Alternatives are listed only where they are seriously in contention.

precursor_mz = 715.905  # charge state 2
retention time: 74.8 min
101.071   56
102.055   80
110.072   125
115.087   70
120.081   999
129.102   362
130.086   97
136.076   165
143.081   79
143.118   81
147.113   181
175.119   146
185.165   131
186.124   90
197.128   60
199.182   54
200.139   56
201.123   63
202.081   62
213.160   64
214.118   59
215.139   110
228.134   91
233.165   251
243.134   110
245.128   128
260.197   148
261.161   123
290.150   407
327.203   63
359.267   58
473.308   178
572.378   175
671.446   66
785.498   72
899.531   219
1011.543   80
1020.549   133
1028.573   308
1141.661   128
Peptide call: AAFLENNVVNVLK
Certainty: very strong, 99%
Mods: none
Chemical formula: C65H107N17O19
Monoisotopic mass: 1429.7929 Da
Matched intensity: 78%
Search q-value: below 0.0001
Protein: CRAL-TRIO domain-containing protein (A0A7M7QIM4)
Peak annotations: 102.055 -> imm. E, 115.087 -> a2, 120.081 -> imm. F, 129.102 -> y1-H2O, 130.086 -> y1-NH3, 143.081 -> b2, 147.113 -> y1, 185.165 -> int. VL-CO, 186.124 -> int. NV-CO, 213.160 -> int. VL, 214.118 -> int. NV, 215.139 -> int. LE-CO, 233.165 -> int. FL-CO, 243.134 -> int. LE, 260.197 -> y2, 261.161 -> int. FL, 290.150 -> b3, 327.203 -> int. NVL, 359.267 -> y3, 473.308 -> y4, 572.378 -> y5, 671.446 -> y6, 899.531 -> y8, 1011.543 -> y9-NH3, 1028.573 -> y9, 1141.661 -> y10

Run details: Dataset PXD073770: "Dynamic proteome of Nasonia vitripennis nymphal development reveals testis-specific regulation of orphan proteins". Organism: Nasonia vitripennis. Protease for the digest: trypsin. Instrument | Q Exactive HF.